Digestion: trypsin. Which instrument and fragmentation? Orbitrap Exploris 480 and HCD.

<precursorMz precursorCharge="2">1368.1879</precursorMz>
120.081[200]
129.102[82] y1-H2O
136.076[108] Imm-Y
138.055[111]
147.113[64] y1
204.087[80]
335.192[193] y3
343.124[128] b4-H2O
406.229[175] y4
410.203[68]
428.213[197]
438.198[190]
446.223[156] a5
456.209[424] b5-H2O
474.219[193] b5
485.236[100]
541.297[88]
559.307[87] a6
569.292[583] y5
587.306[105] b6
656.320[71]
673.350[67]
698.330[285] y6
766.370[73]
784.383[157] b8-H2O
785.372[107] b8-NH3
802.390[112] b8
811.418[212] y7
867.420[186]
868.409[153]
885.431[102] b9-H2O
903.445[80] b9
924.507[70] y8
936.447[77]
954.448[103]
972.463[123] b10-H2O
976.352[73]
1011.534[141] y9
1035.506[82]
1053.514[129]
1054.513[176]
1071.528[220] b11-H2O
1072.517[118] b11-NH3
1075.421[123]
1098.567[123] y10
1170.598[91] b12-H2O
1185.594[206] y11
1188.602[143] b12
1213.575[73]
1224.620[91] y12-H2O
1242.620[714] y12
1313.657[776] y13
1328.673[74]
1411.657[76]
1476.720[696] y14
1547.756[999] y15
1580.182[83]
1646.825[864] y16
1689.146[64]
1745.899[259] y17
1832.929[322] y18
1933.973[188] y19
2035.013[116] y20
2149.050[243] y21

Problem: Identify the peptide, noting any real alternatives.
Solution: {"EGSSIINTTSVVAYAGSSSLLEYASTK": 0.99}

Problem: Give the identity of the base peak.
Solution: The identity of the m/z 1547.756 peak is y15: the last 15 residues (AYAGSSSLLEYASTK), charge 1+.

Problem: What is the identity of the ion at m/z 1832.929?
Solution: m/z: 1832.929 | Ion: y18 | Description: the last 18 residues (SVVAYAGSSSLLEYASTK), charge 1+

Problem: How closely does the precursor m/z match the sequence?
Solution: From the calculated m/z, 1368.1847, an error of +2.3 ppm follows.